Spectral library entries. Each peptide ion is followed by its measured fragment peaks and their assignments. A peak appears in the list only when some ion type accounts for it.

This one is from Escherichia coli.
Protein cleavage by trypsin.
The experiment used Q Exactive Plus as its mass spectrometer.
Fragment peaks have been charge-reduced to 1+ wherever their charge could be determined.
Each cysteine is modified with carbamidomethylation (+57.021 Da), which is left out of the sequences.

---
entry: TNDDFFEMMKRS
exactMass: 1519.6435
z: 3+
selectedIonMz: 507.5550
peaks:
  - {mz: 102.055, I: 4, ion: "immonium E"}
  - {mz: 120.081, I: 100, ion: "immonium F"}
  - {mz: 216.098, I: 13, ion: "b(2)+"}
  - {mz: 262.150, I: 6, ion: "y(2)+"}
  - {mz: 378.128, I: 7, ion: "int. DDF"}
  - {mz: 391.183, I: 5, ion: "y(6)++"}
  - {mz: 521.284, I: 38, ion: "y(4)+"}
  - {mz: 595.764, I: 9, ion: "y(9)++"}
  - {mz: 652.327, I: 33, ion: "y(5)+"}
  - {mz: 653.277, I: 42, ion: "y(10)++"}
  - {mz: 781.370, I: 53, ion: "y(6)+"}
  - {mz: 928.438, I: 35, ion: "y(7)+"}
  - {mz: 1075.502, I: 45, ion: "y(8)+"}
  - {mz: 1402.570, I: 33, ion: "y(11)-NH3+"}
Estimated confidence: 0.99